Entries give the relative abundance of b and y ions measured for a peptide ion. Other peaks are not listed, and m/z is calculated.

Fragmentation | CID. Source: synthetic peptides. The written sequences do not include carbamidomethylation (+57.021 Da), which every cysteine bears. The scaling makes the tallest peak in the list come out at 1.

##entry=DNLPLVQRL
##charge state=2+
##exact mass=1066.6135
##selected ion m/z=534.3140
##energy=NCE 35
m/z,I(rel),Annotation
230.077,0.270,b2+
288.203,0.060,y2+
314.711,0.080,y5++
343.161,0.240,b3+
363.237,0.120,y6++
416.262,0.160,y3+
419.779,0.130,y7++
440.214,0.090,b4+
468.767,0.260,b8++
476.801,0.150,y8++
515.330,0.160,y4+
553.298,0.040,b5+
628.414,0.030,y5+
652.366,0.130,b6+
725.467,1.000,y6+
780.425,0.030,b7+
838.551,0.080,y7+
936.526,0.030,b8+

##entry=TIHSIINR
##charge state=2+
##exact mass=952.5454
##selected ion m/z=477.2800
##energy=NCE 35
m/z,I(rel),Annotation
215.139,0.010,b2+
289.162,0.010,y2+
352.198,0.120,b3+
370.214,1.000,y6++
402.246,0.060,y3+
426.756,0.020,y7++
439.230,0.020,b4+
515.330,0.060,y4+
552.314,0.010,b5+
602.362,0.250,y5+
739.421,0.140,y6+

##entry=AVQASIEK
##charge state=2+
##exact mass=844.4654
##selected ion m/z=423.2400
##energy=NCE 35
m/z,I(rel),Annotation
147.113,0.010,y1+
171.113,0.280,b2+
276.155,0.020,y2+
299.171,0.170,b3+
338.187,0.610,y6++
370.208,0.060,b4+
387.721,0.050,y7++
389.239,0.020,y3+
457.241,0.020,b5+
476.271,0.090,y4+
547.309,0.360,y5+
675.367,1.000,y6+
699.367,0.040,b7+

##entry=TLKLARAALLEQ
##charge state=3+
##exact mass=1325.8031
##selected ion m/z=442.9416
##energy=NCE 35
m/z,I(rel),Annotation
147.076,0.110,y1+
215.139,0.010,b2+
276.119,0.030,y2+
389.203,0.010,y3+
413.269,0.020,b8++
469.811,0.140,b9++
526.353,0.330,b10++
527.355,0.300,b5+
590.874,1.000,b11++

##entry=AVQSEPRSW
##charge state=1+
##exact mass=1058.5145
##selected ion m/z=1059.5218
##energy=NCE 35
m/z,I(rel),Annotation
515.246,0.020,b5+
545.283,1.000,y4+
674.326,0.020,y5+
761.358,0.040,y6+
768.400,0.170,b7+
855.432,0.100,b8+
889.416,0.020,y7+

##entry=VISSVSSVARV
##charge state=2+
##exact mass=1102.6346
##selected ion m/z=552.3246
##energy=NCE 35
m/z,I(rel),Annotation
213.160,0.150,b2+
274.187,0.090,y2+
300.192,0.040,b3+
345.224,0.200,y3+
387.224,0.020,b4+
444.293,0.120,y4+
446.248,0.050,y9++
486.292,0.260,b5+
493.785,1.000,b10++
502.790,0.030,y10++
531.325,0.150,y5+
573.324,0.050,b6+
618.357,0.740,y6+
660.356,0.020,b7+
717.425,0.080,y7+
759.425,0.050,b8+
804.457,0.080,y8+
830.462,0.040,b9+
891.489,0.730,y9+
986.563,0.030,b10+

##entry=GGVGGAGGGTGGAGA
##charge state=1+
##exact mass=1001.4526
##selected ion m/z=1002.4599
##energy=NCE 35
m/z,I(rel),Annotation
433.204,0.057,y6+
490.226,0.114,y7+
547.247,0.200,y8+
604.269,0.543,y9+
671.311,0.114,b10+
675.306,0.171,y10+
728.332,0.086,b11+
732.327,0.314,y11+
785.354,0.114,b12+
789.349,1.000,y12+
856.391,0.600,b13+
888.417,0.229,y13+
913.412,0.286,b14+

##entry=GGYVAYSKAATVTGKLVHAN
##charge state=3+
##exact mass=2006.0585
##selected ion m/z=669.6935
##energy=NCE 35
m/z,I(rel),Annotation
204.098,0.020,y2+
278.114,0.140,b3+
341.157,0.120,y3+
369.716,0.020,y7++
377.182,0.070,b4+
420.240,0.190,y8++
440.225,0.050,y4+
448.219,0.090,b5+
449.227,0.040,b9++
469.775,0.040,y9++
484.745,0.020,b10++
520.298,0.070,y10++
535.269,0.080,b11++
553.309,0.120,y5+
555.817,0.060,y11++
584.803,0.040,b12++
591.336,0.070,y12++
611.282,0.120,b6+
635.327,0.080,b13++
655.383,0.100,y13++
681.404,0.070,y6+
698.314,0.140,b7+
727.886,0.020,b15++
738.426,0.250,y7+
780.431,0.540,y15++
784.428,0.080,b16++
815.949,1.000,y16++
833.962,0.250,b17++
839.473,0.350,y8+
865.483,0.270,y17++
897.446,0.070,b9+
902.491,0.470,b18++
938.010,0.110,b19++
938.542,0.190,y9+
947.015,0.040,y18++
968.484,0.080,b10+
1039.589,0.050,y10+
1069.531,0.090,b11+
1110.627,0.030,y11+
1168.600,0.050,b12+
1181.664,0.020,y12+
1269.647,0.020,b13+

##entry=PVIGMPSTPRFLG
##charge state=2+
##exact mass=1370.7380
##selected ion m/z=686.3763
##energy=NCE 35
m/z,I(rel),Annotation
197.128,0.020,b2+
310.213,0.040,b3+
367.234,0.080,b4+
437.743,0.030,y8++
498.274,0.200,b5+
503.263,0.010,y9++
588.316,0.050,y11++
589.346,0.100,y5+
592.318,0.020,b11++
595.327,0.010,b6+
648.860,0.080,b12++
777.425,0.030,y7+
783.407,0.040,b8+
874.478,1.000,y8+
1005.519,0.060,y9+
1062.540,0.180,y10+
1175.624,0.140,y11+

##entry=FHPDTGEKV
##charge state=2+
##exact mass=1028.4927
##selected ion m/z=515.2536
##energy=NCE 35
m/z,I(rel),Annotation
246.181,0.010,y2+
285.135,0.720,b2+
373.190,0.020,y7++
392.667,0.010,b7++
441.719,0.060,y8++
456.714,0.070,b8++
497.214,0.160,b4+
533.293,0.070,y5+
745.373,1.000,y7+
784.326,0.080,b7+
912.421,0.020,b8+

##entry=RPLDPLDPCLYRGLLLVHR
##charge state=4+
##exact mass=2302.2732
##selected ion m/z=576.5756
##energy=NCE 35
m/z,I(rel),Annotation
290.166,0.020,b5++
312.178,0.010,y2+
346.708,0.010,b6++
367.245,0.020,b3+
404.264,0.110,y7++
411.246,0.040,y3+
482.272,0.120,b4+
499.594,1.000,b12+++
524.330,0.030,y4+
532.763,0.010,b9++
537.964,0.120,y13+++
556.296,0.020,b14+++
563.846,0.050,y9++
593.991,0.010,b15+++
608.010,0.070,y15+++
620.388,0.060,y10++
637.414,0.020,y5+
692.409,0.060,b6+
700.403,0.040,y11++
710.394,0.010,b18+++
748.930,0.530,y12++
750.498,0.090,y6+
777.398,0.030,b13++
806.443,0.210,y13++
807.520,0.300,y7+
833.940,0.060,b14++
890.482,0.060,b15++
947.024,0.020,b16++

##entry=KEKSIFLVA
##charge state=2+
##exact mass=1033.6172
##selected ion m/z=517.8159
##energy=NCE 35
m/z,I(rel),Annotation
189.123,0.060,y2+
258.145,0.010,b2+
386.240,0.020,b3+
423.758,0.110,b7++
449.276,0.020,y4+
473.272,1.000,b4+
586.356,0.080,b5+
733.424,0.080,b6+
777.487,0.010,y7+
846.508,0.180,b7+
906.529,0.060,y8+